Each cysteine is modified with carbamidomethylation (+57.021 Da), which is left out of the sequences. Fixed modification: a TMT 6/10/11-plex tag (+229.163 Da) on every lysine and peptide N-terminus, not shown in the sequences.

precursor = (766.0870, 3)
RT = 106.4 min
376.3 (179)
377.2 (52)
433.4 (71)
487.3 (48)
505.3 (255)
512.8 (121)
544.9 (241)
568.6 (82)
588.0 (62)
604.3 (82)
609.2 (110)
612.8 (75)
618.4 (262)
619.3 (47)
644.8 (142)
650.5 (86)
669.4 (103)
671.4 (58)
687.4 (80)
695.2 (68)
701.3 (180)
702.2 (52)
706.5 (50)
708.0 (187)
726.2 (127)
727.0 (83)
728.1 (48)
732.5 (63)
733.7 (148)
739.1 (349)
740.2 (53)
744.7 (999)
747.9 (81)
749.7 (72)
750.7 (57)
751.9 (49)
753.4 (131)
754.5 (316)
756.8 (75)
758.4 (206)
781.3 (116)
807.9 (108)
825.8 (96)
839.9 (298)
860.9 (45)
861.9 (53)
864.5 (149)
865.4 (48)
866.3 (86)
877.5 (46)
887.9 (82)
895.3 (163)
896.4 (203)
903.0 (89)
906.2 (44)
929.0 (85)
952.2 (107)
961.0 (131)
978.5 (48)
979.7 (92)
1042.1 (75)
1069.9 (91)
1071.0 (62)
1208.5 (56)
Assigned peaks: 376.3 is y1 | 505.3 is y2 | 618.4 is y3 | 781.3 is y4 | 1208.5 is y8 | 544.9 is b7²⁺ | 609.2 is b8²⁺ | 644.8 is b9²⁺ | 701.3 is b10²⁺ | 758.4 is b11²⁺ | 839.9 is b12²⁺ | 896.4 is b13²⁺ | 961.0 is b14²⁺ | 877.5 is y5-H2O | 377.2 is y1 13C | 619.3 is y3 13C
Best candidate: RLPVM[Oxidation]MDEALNYLEK [possible]; alternatively RLPVMM[Oxidation]DEALNYLEK [possible]
Too few site-determining ions to place the modification firmly.
Protein: Dolichyl-phosphate beta-glucosyltransferase (Alg5, Q9DB25); Precursor neutral mass: 2295.239 Da

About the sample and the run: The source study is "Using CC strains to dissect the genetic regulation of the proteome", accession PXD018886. Organism(s): Mus musculus. Sample conditions: material: liver; strain: Collaborative Cross inbred strains (mixed); mixed: 10 Collaborative Cross mice of both sexes plus pooled reference channel. Protease: trypsin. Fragmentation was carried out by CID, with Orbitrap Fusion Lumos as the instrument. Fragments were measured at unit resolution, so match them within 0.5 m/z.